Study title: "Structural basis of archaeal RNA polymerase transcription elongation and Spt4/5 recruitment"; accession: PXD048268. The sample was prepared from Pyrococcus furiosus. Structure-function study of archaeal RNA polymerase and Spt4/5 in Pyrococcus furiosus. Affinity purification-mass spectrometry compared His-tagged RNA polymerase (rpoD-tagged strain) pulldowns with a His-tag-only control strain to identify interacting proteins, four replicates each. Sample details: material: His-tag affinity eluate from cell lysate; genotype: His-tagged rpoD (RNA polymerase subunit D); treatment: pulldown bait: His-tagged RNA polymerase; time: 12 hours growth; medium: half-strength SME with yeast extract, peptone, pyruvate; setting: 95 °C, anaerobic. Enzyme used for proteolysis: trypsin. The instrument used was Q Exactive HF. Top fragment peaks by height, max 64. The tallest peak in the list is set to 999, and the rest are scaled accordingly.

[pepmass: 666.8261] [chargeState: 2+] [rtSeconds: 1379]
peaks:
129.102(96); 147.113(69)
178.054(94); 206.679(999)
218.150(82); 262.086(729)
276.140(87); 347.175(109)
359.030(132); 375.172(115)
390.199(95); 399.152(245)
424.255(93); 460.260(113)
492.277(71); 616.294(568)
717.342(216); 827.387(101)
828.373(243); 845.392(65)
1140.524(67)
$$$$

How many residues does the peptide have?
The peptide is 13 residues long.

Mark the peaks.
b3 at 262.086, y6 at 616.294, internal-PEGD at 399.152, y8-NH3 at 828.373, y7 at 717.342, b4 at 375.172, a4 at 347.175, y8-H2O at 827.387, y1-H2O at 129.102, y4 at 390.199, b5-CH4SO at 424.255, y2 at 218.150, y1 at 147.113

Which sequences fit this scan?
GGM[Oxidation]LLQTPEGDAK
Posterior probability: 99%

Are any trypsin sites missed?
No.

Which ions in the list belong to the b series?
b3 and b4.

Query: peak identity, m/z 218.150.
m/z 218.150 is assigned as y2, that is, the last 2 residues (AK), charge 1+.